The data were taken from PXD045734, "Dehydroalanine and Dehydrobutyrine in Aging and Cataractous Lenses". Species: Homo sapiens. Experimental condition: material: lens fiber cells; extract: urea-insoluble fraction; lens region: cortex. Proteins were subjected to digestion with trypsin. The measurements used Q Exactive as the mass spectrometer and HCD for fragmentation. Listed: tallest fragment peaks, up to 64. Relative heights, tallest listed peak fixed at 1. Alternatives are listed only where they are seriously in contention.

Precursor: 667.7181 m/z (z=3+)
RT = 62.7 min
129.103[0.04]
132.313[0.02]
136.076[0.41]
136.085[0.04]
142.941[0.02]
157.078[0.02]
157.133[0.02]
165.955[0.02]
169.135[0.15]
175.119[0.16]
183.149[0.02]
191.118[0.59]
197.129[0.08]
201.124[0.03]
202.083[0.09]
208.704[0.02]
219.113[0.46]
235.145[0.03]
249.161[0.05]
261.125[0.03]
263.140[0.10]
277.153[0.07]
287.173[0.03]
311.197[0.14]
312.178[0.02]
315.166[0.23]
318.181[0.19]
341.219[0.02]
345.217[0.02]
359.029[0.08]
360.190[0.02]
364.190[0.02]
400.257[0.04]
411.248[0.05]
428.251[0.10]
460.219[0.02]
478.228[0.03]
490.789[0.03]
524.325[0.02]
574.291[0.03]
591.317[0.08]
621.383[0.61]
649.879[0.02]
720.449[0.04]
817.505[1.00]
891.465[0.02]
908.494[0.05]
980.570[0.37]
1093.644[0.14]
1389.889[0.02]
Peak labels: y1 (175.119) | y2 (312.178) | y3 (411.248) | y4 (524.325) | y5 (621.383) | y5²⁺ (311.197) | y6 (720.449) | y7 (817.505) | y8 (980.570) | y8²⁺ (490.789) | y9 (1093.644) | b2 (219.113) | b3 (318.181) | b8 (908.494) | b8-NH3 (891.465) | a2 (191.118) | int. PV-CO (169.135) | int. PV (197.129) | int. LS (201.124) | int. SN (202.083) | int. VY-CO (235.145) | int. YL-CO (249.161) | int. YP (261.125) | int. VY (263.140) | int. YL (277.153) | int. LSN (315.166) | int. NLL (341.219) | int. YPV (360.190) | int. YLS (364.190) | int. LSNL (428.251) | int. YLSN (478.228) | Y immonium (136.076)
Leading candidate: AFVYLSNLLYPVPLVHR
Confidence in the match: 99%
PTMs: none
Molecular formula: C98H149N23O22
Monoisotopic mass: 2000.1248 Da
Precursor error: +3.9 ppm
Explained intensity: 90%
Cleavages seen: 11 of 16
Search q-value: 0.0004
Protein: Kinesin-like protein KIF1A (KIF1A, Q12756)
Precursor neutral mass: 2000.132 Da